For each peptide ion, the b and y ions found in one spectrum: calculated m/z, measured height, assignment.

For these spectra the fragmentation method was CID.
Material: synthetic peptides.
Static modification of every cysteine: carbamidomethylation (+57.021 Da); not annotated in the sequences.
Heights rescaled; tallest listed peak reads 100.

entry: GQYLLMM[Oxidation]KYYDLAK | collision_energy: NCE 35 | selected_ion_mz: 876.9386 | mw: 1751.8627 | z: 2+
331.234:48.3 y3
349.151:36.0 b3
446.261:24.2 y4
450.745:3.0 y7²⁺
462.235:21.8 b4
491.248:1.4 b8²⁺
524.263:2.3 y8²⁺
575.319:24.4 b5
589.783:1.9 y9²⁺
609.324:29.0 y5
646.325:21.3 y10²⁺
654.312:4.5 b10²⁺
702.867:39.9 y11²⁺
706.359:7.2 b6
711.825:10.5 b11²⁺
768.367:9.3 b12²⁺
772.388:92.1 y6
784.399:89.1 y12²⁺
803.886:10.1 b13²⁺
853.395:25.8 b7
900.483:43.8 y7
981.490:11.1 b8
1047.518:14.6 y8
1144.553:22.9 b9
1178.558:100.0 y9
1291.642:82.3 y10
1307.616:20.2 b10
1404.727:20.3 y11
1422.643:81.0 b11
1535.727:25.4 b12
1567.790:12.9 y12
1606.764:32.2 b13
$$$$

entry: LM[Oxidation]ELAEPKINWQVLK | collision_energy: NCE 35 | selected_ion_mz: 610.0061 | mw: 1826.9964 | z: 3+
180.136:6.1 y3²⁺
244.166:2.3 y4²⁺
260.197:0.9 y2
261.127:7.4 b2
337.205:0.1 y5²⁺
359.265:0.6 y3
390.169:6.4 b3
394.227:0.1 y6²⁺
450.769:0.7 y7²⁺
464.744:0.3 b8²⁺
487.324:0.6 y4
503.253:4.4 b4
514.816:0.9 y8²⁺
521.286:0.7 b9²⁺
563.343:23.9 y9²⁺
574.291:2.4 b5
578.308:0.7 b10²⁺
627.864:1.4 y10²⁺
663.382:28.7 y11²⁺
671.347:0.3 b11²⁺
673.403:1.7 y5
703.333:6.1 b6
719.924:23.9 y12²⁺
735.376:1.2 b12²⁺
784.446:63.9 y13²⁺
784.911:100.0 b13²⁺
787.446:3.8 y6
800.386:0.3 b7
841.453:0.8 b14²⁺
857.963:21.5 y14²⁺
900.530:3.8 y7
928.481:0.4 b8
1028.625:0.2 y8
1041.565:0.1 b9
1125.678:2.4 y9
1155.608:0.1 b10
1254.720:0.1 y10
1325.758:0.1 y11
1341.687:0.1 b11
1469.746:0.1 b12
1568.814:0.1 b13
$$$$

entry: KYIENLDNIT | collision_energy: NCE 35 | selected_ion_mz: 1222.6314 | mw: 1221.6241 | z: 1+
405.250:1.2 b3
462.219:0.1 y4
534.292:2.9 b4
575.304:0.1 y5
648.335:2.2 b5
689.346:0.7 y6
761.419:9.4 b6
818.389:0.7 y7
876.446:29.2 b7
931.473:0.7 y8
990.489:11.4 b8
1094.536:1.0 y9
1103.573:100.0 b9
$$$$

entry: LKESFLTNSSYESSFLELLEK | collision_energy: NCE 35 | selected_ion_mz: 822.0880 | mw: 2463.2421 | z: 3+
242.186:1.1 b2
276.155:7.9 y2
303.168:0.8 b5²⁺
359.710:0.6 b6²⁺
371.229:2.8 b3
389.239:17.1 y3
446.263:1.8 y7²⁺
458.261:4.5 b4
467.256:1.7 b8²⁺
489.779:0.6 y8²⁺
502.324:33.5 y4
510.772:1.1 b9²⁺
533.295:4.9 y9²⁺
554.288:6.8 b10²⁺
597.816:4.2 y10²⁺
605.329:21.8 b5
631.366:55.9 y5
635.819:9.9 b11²⁺
679.348:17.4 y11²⁺
700.341:37.9 b12²⁺
718.413:24.1 b6
743.857:15.8 b13²⁺
744.450:100.0 y6
766.380:6.5 y13²⁺
787.373:27.6 b14²⁺
860.907:9.8 b15²⁺
873.925:18.2 y15²⁺
891.519:64.7 y7
917.449:19.5 b16²⁺
930.467:17.0 y16²⁺
933.504:8.8 b8
978.551:50.2 y8
981.970:30.5 b17²⁺
1004.002:5.3 y17²⁺
1020.536:13.1 b9
1047.517:8.9 y18²⁺
1065.583:82.6 y9
1095.054:31.4 b19²⁺
1107.568:17.4 b10
1112.039:11.8 y19²⁺
1176.086:1.6 y20²⁺
1194.625:41.0 y10
1270.631:10.5 b11
1357.689:10.0 y11
1399.674:7.3 b12
1444.721:3.8 y12
1486.706:1.4 b13
1531.753:2.2 y13
1573.738:1.6 b14
1645.796:0.1 y14
1720.807:0.3 b15
1746.843:0.4 y15
1833.891:0.2 b16
1962.933:0.1 b17
$$$$

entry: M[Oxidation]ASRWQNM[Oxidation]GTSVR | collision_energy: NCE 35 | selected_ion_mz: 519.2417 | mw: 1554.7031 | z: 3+
175.119:4.8 y1
181.113:0.7 y3²⁺
219.080:12.7 b2
231.610:1.2 b4²⁺
231.637:1.2 y4²⁺
260.148:0.5 y5²⁺
274.187:1.9 y2
306.112:1.2 b3
324.650:6.2 b5²⁺
333.666:8.6 y6²⁺
361.219:11.2 y3
388.679:12.7 b6²⁺
390.687:17.6 y7²⁺
445.701:17.1 b7²⁺
454.716:3.6 y8²⁺
462.213:17.2 b4
462.267:17.2 y4
519.218:0.9 b8²⁺
519.289:0.9 y5
547.729:8.1 b9²⁺
547.756:8.1 y9²⁺
598.253:6.2 b10²⁺
625.807:16.6 y10²⁺
641.769:1.6 b11²⁺
648.292:7.1 b5
666.324:13.3 y6
669.323:100.0 y11²⁺
691.303:1.0 b12²⁺
704.841:23.1 y12²⁺
776.351:11.5 b6
780.367:16.9 y7
890.394:5.0 b7
908.425:1.4 y8
1037.429:0.2 b8
1094.451:0.3 b9
1094.505:0.3 y9
$$$$

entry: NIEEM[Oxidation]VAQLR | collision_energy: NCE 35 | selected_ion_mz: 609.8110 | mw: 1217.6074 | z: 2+
175.119:4.4 y1
228.134:18.5 b2
288.203:28.6 y2
357.177:10.5 b3
367.205:1.0 y6²⁺
416.262:56.4 y3
431.726:0.2 y7²⁺
486.219:8.7 b4
487.299:58.3 y4
496.247:12.8 y8²⁺
552.790:10.4 y9²⁺
586.367:18.4 y5
633.255:9.4 b5
732.323:31.3 b6
733.403:22.3 y6
803.360:35.2 b7
862.445:34.5 y7
931.419:30.2 b8
991.488:100.0 y8
1044.503:24.2 b9
$$$$

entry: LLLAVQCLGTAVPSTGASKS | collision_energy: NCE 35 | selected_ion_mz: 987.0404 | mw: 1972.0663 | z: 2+
321.177:0.6 y3
340.259:0.4 b3
392.214:0.3 y4
411.297:0.7 b4
449.235:2.5 y5
510.365:1.3 b5
550.283:2.3 y6
588.317:0.2 y13²⁺
637.315:0.7 y7
638.424:1.5 b6
668.332:0.4 y14²⁺
732.362:0.7 y15²⁺
734.368:100.0 y8
781.896:0.5 y16²⁺
798.454:2.5 b7
817.414:0.4 y17²⁺
833.436:14.5 y9
873.956:1.4 y18²⁺
904.473:5.2 y10
911.538:5.3 b8
930.498:1.3 y19²⁺
934.519:1.5 b19²⁺
968.560:4.7 b9
1005.521:3.9 y11
1062.543:10.3 y12
1069.607:3.2 b10
1140.645:10.2 b11
1175.627:2.5 y13
1239.713:46.4 b12
1335.657:4.4 y14
1336.766:2.1 b13
1423.798:0.8 b14
1463.716:4.2 y15
1524.845:1.2 b15
1562.784:1.0 y16
1581.867:0.1 b16
1633.821:0.4 y17
1652.904:1.3 b17
1739.936:0.7 b18
1746.906:0.1 y18
$$$$

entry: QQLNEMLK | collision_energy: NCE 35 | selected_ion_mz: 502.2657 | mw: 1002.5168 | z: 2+
147.113:8.1 y1
257.124:7.9 b2
260.197:16.7 y2
370.208:2.9 b3
374.207:30.5 y6²⁺
391.237:28.5 y3
438.236:1.4 y7²⁺
484.251:100.0 b4
520.280:24.3 y4
634.323:48.4 y5
744.334:0.8 b6
747.407:30.4 y6
857.419:3.5 b7
875.466:2.2 y7
$$$$